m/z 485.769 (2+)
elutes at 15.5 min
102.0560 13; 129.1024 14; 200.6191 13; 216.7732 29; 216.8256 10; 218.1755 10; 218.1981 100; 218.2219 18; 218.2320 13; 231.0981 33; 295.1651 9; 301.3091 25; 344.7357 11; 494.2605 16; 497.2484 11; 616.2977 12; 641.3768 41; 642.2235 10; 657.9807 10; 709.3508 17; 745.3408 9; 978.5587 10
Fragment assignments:
y6 641.3768
b2 231.0981
y1-H2O 129.1024
Imm-E 102.0560
ID: TEVPGPRSK [90%]
Explained intensity: 23%; Backbone bonds with an ion: 2 of 8; From protein: 4-aminobutyrate aminotransferase, mitochondrial (Abat, P61922); Position in protein: 48-56; Observed mass: 969.523 Da

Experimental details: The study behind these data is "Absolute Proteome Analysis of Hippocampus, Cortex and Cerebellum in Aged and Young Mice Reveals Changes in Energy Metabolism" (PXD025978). The sample derives from Mus musculus. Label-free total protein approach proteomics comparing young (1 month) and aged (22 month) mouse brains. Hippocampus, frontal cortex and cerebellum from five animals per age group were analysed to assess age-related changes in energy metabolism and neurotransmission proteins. Cleaved with trypsin. Which instrument and fragmentation? Q Exactive HF and HCD.